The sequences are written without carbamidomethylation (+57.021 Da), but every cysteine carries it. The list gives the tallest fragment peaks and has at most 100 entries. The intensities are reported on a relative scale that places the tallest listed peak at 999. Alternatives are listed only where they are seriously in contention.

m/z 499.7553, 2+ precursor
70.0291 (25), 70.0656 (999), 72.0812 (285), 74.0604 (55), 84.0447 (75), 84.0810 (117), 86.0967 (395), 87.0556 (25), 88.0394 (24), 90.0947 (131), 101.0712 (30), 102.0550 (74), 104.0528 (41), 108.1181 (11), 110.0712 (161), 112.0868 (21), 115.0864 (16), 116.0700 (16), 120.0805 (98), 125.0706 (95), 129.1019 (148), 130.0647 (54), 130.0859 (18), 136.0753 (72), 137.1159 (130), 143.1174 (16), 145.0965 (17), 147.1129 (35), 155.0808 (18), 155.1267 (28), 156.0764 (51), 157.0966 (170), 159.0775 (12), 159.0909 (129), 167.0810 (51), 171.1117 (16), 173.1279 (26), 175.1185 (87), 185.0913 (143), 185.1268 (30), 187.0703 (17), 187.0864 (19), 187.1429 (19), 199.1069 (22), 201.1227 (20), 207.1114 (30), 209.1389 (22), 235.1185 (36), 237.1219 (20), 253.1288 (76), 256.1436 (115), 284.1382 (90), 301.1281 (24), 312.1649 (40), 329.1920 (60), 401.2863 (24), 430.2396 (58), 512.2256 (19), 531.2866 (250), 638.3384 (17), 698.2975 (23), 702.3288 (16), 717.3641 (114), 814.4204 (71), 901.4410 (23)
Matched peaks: 175.1185 [y1 +R], 329.1920 [y3 +PG], 430.2396 [y4 +T], 531.2866 [y5 +T], 717.3641 [y6 +W], 814.4204 [y7 +P], 901.4410 [y8 +S], 185.0913 [b2 +PS], 312.1649 [y3-NH3], 207.1114 [y4-NH3 2+], 167.0810 [b2-H2O], 157.0966 [a2], 155.0808 [internal PG], 171.1117 [internal TP-CO], 199.1069 [internal TP], 256.1436 [internal PW-CO], 284.1382 [internal PW], 70.0656 [imm(P)], 74.0604 [imm(T)], 112.0868 [imm(R-NH3)], 159.0909 [imm(W)]
Leading candidate: PSPWTTPGR (99%)
PTMs: none | Calculated monoisotopic mass: 997.4981 Da | Precursor mass error: -2.1 ppm | Bonds covered: 7 of 8 | From protein: Filamin-binding LIM protein 1 (FBLIM1, Q8WUP2) | Protein's organism: Homo sapiens | Precursor neutral mass: 997.496 Da

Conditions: Organism of origin: Homo sapiens. Experimental condition: method: SILAC spike-in standard, Q Exactive LC-MS/MS. Peptides were produced with trypsin as the protease. The data were collected using HCD fragmentation.